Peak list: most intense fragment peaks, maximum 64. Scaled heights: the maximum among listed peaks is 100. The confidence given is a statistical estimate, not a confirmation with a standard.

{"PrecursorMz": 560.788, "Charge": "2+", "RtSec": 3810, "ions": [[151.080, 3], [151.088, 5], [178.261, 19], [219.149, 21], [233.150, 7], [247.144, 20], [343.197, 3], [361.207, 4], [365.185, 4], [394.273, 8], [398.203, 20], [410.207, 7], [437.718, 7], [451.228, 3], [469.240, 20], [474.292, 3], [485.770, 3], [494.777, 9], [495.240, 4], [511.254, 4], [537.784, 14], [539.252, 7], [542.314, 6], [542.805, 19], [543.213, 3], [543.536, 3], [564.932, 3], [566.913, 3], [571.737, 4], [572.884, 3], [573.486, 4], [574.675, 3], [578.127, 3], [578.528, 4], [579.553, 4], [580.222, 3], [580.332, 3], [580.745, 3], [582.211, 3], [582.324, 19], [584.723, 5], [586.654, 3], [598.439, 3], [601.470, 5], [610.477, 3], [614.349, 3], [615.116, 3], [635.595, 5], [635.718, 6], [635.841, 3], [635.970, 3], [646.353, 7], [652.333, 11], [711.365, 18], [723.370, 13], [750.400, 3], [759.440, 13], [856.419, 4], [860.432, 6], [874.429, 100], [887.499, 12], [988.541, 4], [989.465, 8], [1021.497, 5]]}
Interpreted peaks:
874.429,y7
219.149,a2
469.240,y4
398.203,y3
247.144,b2
582.324,y5
711.365,y6
723.370,b6
652.333,b5
989.465,b8
410.207,b3
539.252,b4
437.718,y7^2
860.432,b7
1021.497,y8
495.240,b8^2
511.254,y8^2
856.419,y7-H2O
451.228,y4-H2O
Best hit: VFYELAHEL
Confidence in the match: 0.99
Mods: none | Cleavages seen: 8 of 8 | Species: Homo sapiens | Neutral mass: 1119.561 Da | Order not fixed by the main ion series: none

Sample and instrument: The specimen is from Homo sapiens. Sample details: material: brain tumor tissue; clinical group: medulloblastoma; extract: HLA class I immunoprecipitation (W6/32). These peptides were analyzed without prior protease digestion. How were the spectra acquired? On Orbitrap Fusion Lumos, using CID.